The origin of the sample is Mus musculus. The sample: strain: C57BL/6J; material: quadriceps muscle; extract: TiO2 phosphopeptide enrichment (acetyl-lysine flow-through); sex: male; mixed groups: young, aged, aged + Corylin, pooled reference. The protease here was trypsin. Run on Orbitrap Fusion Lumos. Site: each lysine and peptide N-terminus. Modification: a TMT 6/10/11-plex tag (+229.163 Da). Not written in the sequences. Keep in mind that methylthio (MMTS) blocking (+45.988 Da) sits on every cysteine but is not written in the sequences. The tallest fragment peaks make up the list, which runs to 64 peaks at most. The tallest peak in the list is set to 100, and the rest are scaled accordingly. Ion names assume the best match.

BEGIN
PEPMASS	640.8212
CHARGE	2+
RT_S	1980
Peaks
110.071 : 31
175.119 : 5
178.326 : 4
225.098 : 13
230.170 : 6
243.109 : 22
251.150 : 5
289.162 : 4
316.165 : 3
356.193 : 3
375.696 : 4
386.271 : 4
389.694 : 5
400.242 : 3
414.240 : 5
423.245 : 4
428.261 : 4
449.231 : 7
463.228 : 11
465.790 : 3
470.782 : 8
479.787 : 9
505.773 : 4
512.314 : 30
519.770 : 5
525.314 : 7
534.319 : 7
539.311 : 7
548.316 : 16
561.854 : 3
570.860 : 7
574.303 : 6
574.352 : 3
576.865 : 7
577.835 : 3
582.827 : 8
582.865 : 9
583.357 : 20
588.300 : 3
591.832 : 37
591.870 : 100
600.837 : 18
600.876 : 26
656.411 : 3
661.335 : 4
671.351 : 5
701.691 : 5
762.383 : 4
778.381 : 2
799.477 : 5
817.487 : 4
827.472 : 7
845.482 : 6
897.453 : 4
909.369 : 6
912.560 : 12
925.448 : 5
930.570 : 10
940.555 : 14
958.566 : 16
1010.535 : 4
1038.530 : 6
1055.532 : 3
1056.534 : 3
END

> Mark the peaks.
591.832 [parent-H3PO4(2+)] | 110.071 [immonium H] | 512.314 [b3-H3PO4] | 243.109 [y2] | 940.555 [b7-H3PO4] | 225.098 [y2-H2O] | 463.228 [b6(2+)] | 470.782 [b7-H3PO4(2+)] | 539.311 [b8-H3PO4(2+)] | 827.472 [b6-H3PO4] | 574.303 [y5] | 230.170 [tag ion] | 1038.530 [b7] | 389.694 [b5(2+)] | 519.770 [b7(2+)] | 925.448 [b6] | 671.351 [y6] | 414.240 [b6-H3PO4(2+)] | 1010.535 [a7] | 897.453 [a6] | 386.271 [b1] | 316.165 [PAF internal] | 356.193 [y3] | 588.300 [b8(2+)] | 778.381 [b5]

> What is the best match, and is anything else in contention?
RGS[Phospho]PAFLHS (firm, 99%)

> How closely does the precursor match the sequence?
The calculated m/z is 640.8211, so the error is +0.1 ppm.

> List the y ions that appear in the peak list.
y2, y3, y5 and y6.

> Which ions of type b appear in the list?
b1, b5, b6, b7 and b8.